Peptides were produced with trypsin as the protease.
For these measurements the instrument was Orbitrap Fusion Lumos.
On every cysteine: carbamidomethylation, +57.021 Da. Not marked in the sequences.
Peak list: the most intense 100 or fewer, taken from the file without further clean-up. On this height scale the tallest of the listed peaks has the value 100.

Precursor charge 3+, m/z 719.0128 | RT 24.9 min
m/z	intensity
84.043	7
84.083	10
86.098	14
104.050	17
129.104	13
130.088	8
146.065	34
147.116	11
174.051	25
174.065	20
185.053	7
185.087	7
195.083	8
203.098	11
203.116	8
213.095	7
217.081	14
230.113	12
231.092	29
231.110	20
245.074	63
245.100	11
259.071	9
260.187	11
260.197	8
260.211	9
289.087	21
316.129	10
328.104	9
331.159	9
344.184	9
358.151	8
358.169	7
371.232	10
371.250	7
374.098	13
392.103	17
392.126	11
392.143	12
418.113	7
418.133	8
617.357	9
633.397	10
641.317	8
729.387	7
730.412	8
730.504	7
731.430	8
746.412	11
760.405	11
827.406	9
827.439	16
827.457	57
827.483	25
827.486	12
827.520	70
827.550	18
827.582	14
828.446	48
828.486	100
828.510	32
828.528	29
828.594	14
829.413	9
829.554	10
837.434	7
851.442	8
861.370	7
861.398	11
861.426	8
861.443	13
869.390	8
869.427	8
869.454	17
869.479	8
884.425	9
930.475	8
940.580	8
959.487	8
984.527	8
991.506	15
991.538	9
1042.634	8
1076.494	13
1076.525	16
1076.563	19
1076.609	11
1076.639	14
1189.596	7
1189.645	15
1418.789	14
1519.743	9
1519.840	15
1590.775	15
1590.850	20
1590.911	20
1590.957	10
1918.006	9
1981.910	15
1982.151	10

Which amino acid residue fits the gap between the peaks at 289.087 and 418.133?
The step is 129.046; glutamate (E) has residue mass 129.043 and matches it.

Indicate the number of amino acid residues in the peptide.
Length: 18 residues.

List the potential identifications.
[Acetyl]-MDEM[Oxidation]ATTQISKDELDELK (prob. 0.99)

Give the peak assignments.
147.116 y(1) +K; 260.197 y(2) +L; 617.357 y(5) +LDE; 746.412 y(6) +E; 861.426 y(7) +D; 1076.563 y(9) +SK; 1189.645 y(10) +I; 1418.789 y(12) +TQ; 1519.743 y(13) +T; 760.405 y(13)++; 1590.850 y(14) +A; 869.427 y(15)++ +M[Oxidation]; 1981.910 y(17) +DE; 991.506 y(17)++; 174.065 b(1) +[Acetyl]-M; 289.087 b(2) +D; 418.133 b(3) +E; 129.104 y(1)-H2O; 130.088 y(1)-NH3; 371.232 y(3)-H2O; 729.387 y(6)-NH3; 837.434 y(15)-CH4SO++; 959.487 y(17)-CH4SO++; 146.065 a(1); 358.169 internal-DEL; 84.043 E-H2O immonium; 84.083 K-NH3 immonium; 86.098 L/I immonium; 104.050 M immonium

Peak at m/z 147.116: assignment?
m/z 147.116 is due to y(1), that is, the last residue (K), charge 1+.

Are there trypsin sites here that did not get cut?
1 found, after K11.

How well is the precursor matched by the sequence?
The m/z should be 718.9975 in theory, so the error is +21.2 ppm.

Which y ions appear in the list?
y1, y2, y5, y6, y7, y9, y10, y12, y13, y14, y15 and y17.